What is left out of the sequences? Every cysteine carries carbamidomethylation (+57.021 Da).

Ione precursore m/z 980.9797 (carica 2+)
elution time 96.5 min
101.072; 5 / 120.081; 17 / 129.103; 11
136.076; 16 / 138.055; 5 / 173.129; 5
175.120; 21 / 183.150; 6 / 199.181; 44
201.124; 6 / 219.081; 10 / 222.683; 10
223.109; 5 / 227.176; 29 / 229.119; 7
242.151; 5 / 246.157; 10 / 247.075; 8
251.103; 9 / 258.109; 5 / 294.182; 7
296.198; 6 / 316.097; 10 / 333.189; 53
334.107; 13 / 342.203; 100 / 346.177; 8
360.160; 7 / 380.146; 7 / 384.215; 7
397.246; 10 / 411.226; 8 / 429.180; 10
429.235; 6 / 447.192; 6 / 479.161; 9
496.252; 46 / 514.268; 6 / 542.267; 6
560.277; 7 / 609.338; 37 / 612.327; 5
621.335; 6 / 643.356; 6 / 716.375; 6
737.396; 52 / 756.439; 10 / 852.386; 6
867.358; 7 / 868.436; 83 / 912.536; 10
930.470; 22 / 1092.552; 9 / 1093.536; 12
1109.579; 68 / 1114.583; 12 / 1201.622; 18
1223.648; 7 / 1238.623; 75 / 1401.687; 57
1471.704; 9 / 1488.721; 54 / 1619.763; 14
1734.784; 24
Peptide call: LLDMSYEQLMQLYSAR (almost certain)
Error: +0.7 ppm
Share of listed intensity explained: 80%
Backbone bonds with an ion: 13 of 15
From protein: Small ribosomal subunit protein uS19 (RPS15, P62841)
Location: 25-40
Neutral mass: 1959.945 Da
Residues the ladder does not order: Q8-L9
What each peak is:
342.203  b3
868.436  y7
1238.623  y10
1109.579  y9
1401.687  y11
1488.721  y12
333.189  y3
737.396  y6
496.252  y4
199.181  a2
609.338  y5
227.176  b2
1734.784  y14
175.120  y1
136.076  Y immonium
1619.763  y13
334.107  int(DMS)
1093.536  b9
219.081  int(MS)
316.097  int(DMS-H2O)
246.157  y2
1092.552  y9-NH3
251.103  int(SY)
1471.704  y12-NH3
247.075  int(DM)
380.146  int(SYE)
360.160  int(LDM)
560.277  b5
229.119  int(LD)
447.192  int(LDMS)
201.124  int(LD-CO)
852.386  b7
542.267  b5-H2O
258.109  int(EQ)
242.151  int(QL)
101.072  Q immonium
223.109  int(SY-CO)

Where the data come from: The sample material stems from Homo sapiens. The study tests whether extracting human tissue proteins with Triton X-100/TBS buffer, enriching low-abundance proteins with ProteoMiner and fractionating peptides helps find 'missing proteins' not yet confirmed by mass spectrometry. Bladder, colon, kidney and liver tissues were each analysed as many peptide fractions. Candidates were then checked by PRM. Sample details: material: kidney tissue; method: LC-MS/MS, Q Exactive HF. Tandem mass spectra were obtained by HCD.